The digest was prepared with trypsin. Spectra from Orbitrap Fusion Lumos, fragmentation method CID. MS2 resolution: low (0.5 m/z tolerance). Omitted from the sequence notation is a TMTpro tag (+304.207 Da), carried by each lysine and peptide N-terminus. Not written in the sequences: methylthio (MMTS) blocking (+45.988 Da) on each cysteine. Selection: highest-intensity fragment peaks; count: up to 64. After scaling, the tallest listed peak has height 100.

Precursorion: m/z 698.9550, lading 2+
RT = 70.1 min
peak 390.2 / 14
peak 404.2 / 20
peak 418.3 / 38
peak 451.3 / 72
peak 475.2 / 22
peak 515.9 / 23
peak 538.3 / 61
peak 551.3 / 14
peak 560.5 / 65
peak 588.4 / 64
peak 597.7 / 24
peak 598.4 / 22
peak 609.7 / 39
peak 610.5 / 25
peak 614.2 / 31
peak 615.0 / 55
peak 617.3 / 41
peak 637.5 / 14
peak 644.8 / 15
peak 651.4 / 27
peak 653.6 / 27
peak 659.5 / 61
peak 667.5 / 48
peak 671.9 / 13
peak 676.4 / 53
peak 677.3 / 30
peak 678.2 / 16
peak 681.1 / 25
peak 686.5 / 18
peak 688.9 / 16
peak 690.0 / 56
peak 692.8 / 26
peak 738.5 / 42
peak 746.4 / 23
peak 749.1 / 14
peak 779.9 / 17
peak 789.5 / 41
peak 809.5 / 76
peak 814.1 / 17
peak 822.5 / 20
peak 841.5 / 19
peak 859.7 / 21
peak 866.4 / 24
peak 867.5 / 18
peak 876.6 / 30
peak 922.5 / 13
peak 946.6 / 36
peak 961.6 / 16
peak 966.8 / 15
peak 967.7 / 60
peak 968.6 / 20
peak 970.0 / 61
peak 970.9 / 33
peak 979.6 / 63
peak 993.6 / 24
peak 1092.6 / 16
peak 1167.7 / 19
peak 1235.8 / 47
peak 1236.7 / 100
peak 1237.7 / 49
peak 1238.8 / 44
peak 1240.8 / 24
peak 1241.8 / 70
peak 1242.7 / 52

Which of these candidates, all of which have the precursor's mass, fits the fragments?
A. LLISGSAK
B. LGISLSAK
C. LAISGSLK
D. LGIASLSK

Answer: D
The matched b and y ions number 7 for A, 9 for B, 6 for C and 14 for D.

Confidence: secure, 99%
Fragment assignments: y5 (809.5), y1 (451.3), a3 (560.5), b3 (588.4), y7 (979.6), b4 (659.5), y2 (538.3), precursor-H2O++ (690.0), y4 (738.5), b1 (418.3), b7 (946.6), y3 (651.4), b5 (746.4), b2 (475.2), b6 (859.7), b6-H2O (841.5), y7-H2O (961.6), a1 (390.2), y6 (922.5)